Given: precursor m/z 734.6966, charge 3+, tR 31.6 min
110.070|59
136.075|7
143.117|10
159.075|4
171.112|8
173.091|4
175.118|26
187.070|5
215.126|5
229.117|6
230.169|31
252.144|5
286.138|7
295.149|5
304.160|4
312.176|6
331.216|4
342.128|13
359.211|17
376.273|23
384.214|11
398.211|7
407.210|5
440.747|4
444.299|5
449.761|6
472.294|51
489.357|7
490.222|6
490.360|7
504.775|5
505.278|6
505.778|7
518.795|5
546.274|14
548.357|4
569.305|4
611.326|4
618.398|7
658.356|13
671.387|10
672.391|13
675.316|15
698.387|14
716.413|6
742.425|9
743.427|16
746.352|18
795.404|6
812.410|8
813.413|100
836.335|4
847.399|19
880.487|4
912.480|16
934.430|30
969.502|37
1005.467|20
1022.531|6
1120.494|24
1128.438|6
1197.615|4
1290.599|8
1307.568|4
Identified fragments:
ion	m/z
y1 +R	175.118
y2 +H	312.176
y4 +SF	546.274
y5 +E	675.316
y6 +A	746.352
y7 +T	847.399
y8 +S	934.430
y9 +A	1005.467
y10 +D	1120.494
y12 +GL	1290.599
b1 +[TMT6plex]-E	359.211
b2 +L	472.294
b4 +PE	698.387
b5 +D	813.413
b6 +V	912.480
b7 +G	969.502
b9 +LD	1197.615
y2-NH3	295.149
b5-H2O	795.404
a1	331.216
a2	444.299
int GL-CO	143.117
int AS	159.075
int GL	171.112
int TA	173.091
int DA	187.070
int LD	229.117
int GLD	286.138
int PED	342.128
imm. H	110.070
cleaved tag	230.169
Shortlist: {"[TMT6plex]-ELPEDVGLDASTAESFHR": "99%"}
Monoisotopic mass: 2201.0803 Da; Error: -5.6 ppm; Backbone bonds with an ion: 15 of 17; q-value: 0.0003; Measured neutral mass: 2201.068 Da

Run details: Proteolysis: trypsin. Fragmented by HCD.